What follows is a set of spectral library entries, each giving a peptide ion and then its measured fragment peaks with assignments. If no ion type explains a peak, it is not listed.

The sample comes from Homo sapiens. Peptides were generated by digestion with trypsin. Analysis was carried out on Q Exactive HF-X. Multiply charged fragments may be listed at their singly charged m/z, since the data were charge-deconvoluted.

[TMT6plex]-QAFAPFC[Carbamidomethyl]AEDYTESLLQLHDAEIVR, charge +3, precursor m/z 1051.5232
110.072  16 [imm. H], 120.081  8 [imm. F], 133.043  10 [imm. C(cam)], 136.076  24 [imm. Y], 175.120  18 [y1], 230.171  31 [intact tag],
232.076  5 [internal C[Carbamidomethyl]A], 316.115  7 [internal AED], 358.230  14 [b1], 361.119  5 [internal C[Carbamidomethyl]AE], 387.273  9 [y3], 405.160  9 [internal PFC[Carbamidomethyl]],
429.267  18 [b2], 476.146  8 [internal C[Carbamidomethyl]AED], 576.336  38 [b3], 587.353  32 [y5], 619.379  6 [a4], 647.374  100 [b4],
702.380  15 [y6], 720.268  13 [internal PFC[Carbamidomethyl]AED], 744.427  11 [b5], 839.440  28 [y7], 863.500  6 [a6], 891.496  24 [b6],
952.525  17 [y8], 1063.560  9 [y9-17], 1080.584  14 [y9], 1122.564  7 [b8], 1193.669  18 [y10], 1251.606  6 [b9],
1306.753  7 [y11], 1366.634  12 [b10], 1393.784  10 [y12], 1522.827  6 [y13], 1623.875  5 [y14]
Confidence in the match: very high, 99%

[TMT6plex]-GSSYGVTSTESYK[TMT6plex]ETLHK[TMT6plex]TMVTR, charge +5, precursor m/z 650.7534
102.055  12 [imm. E], 110.072  33 [imm. H], 136.076  48 [imm. Y], 175.120  33 [y1], 230.171  81 [intact tag], 461.257  35 [b3],
596.326  9 [a4], 624.321  23 [b4], 681.343  100 [b5], 752.415  14 [a6], 780.410  19 [b6], 881.456  10 [b7],
1101.643  14 [y7], 1214.723  9 [y8], 1965.137  11 [y12], 2052.174  35 [y13], 2181.217  26 [y14], 2282.262  34 [y15],
2369.299  53 [y16], 2452.330  9 [y17-18], 2470.345  64 [y17]
Confidence in the match: very high, 99%

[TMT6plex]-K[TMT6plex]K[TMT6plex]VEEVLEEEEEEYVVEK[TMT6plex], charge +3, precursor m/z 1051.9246
136.076  10 [imm. Y], 230.171  85 [intact tag], 259.093  11 [internal EE], 376.277  71 [y1], 505.320  65 [y2], 604.388  73 [y3],
703.457  39 [y4], 866.521  32 [y5], 944.689  12 [b2], 995.564  18 [y6], 1015.762  11 [a3], 1043.757  13 [b3],
1124.606  14 [y7], 1144.805  9 [a4], 1172.800  32 [b4], 1253.649  10 [y8], 1273.848  26 [a5], 1301.843  100 [b5],
1372.917  29 [a6], 1400.912  72 [b6], 1486.001  12 [a7], 1513.996  56 [b7], 1615.046  10 [a8], 1643.039  68 [b8],
1744.090  9 [a9], 1772.082  51 [b9], 1901.126  47 [b10], 2030.169  45 [b11], 2159.212  48 [b12], 2260.260  11 [a13],
2288.255  65 [b13], 2451.316  27 [b14], 2550.382  13 [b15], 3153.769  100 [p]
Confidence in the match: very high, 99%